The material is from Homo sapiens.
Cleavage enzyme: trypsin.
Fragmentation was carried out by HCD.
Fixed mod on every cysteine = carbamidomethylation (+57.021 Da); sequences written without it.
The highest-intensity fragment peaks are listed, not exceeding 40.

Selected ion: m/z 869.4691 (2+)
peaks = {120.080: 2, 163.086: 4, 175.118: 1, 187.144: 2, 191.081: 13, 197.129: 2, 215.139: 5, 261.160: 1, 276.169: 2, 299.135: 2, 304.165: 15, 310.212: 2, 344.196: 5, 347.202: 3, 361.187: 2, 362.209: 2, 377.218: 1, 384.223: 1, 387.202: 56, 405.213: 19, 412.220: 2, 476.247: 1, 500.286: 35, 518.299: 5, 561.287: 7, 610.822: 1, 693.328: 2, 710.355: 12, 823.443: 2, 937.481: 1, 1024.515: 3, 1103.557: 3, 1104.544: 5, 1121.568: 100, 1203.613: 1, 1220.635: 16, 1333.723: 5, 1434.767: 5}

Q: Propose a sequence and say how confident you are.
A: {"[Carbamyl]-FITLVPSNLPHEATR": "99%"}

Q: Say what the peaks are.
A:
| m/z | ion |
|---|---|
| 1121.57 | y10 |
| 387.20 | b3-H2O |
| 500.29 | b4-H2O |
| 405.21 | b3 |
| 1220.64 | y11 |
| 304.17 | b2 |
| 191.08 | b1 |
| 710.36 | y6 |
| 561.29 | y10 2+ |
| 518.30 | b4 |
| 1104.54 | y10-NH3 |
| 1333.72 | y12 |
| 215.14 | int. IT |
| 1434.77 | y13 |
| 163.09 | a1 |
| 347.20 | y3 |
| 1024.52 | y9 |
| 1103.56 | y10-H2O |
| 823.44 | y7 |
| 276.17 | y2 |
| 693.33 | y6-NH3 |
| 187.14 | int. IT-CO |
| 412.22 | y7 2+ |
| 299.14 | int. PSN |
| 310.21 | int. LVP |
| 120.08 | immonium F |
| 197.13 | int. VP |
| 175.12 | y1 |
| 610.82 | y11 2+ |
| 377.22 | a3 |
| 1203.61 | y11-NH3 |
| 937.48 | y8 |
| 476.25 | y4 |

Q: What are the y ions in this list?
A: y1, y2, y3, y4, y6, y7, y8, y9, y10, y11, y12 and y13.

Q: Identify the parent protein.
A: Cytochrome P450 2E1 (CYP2E1, P05181), residues 360 to 374.

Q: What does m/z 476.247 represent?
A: For m/z 476.247, the assignment is y4: the last 4 residues (EATR), charge 1+.

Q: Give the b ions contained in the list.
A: b1, b2, b3 and b4.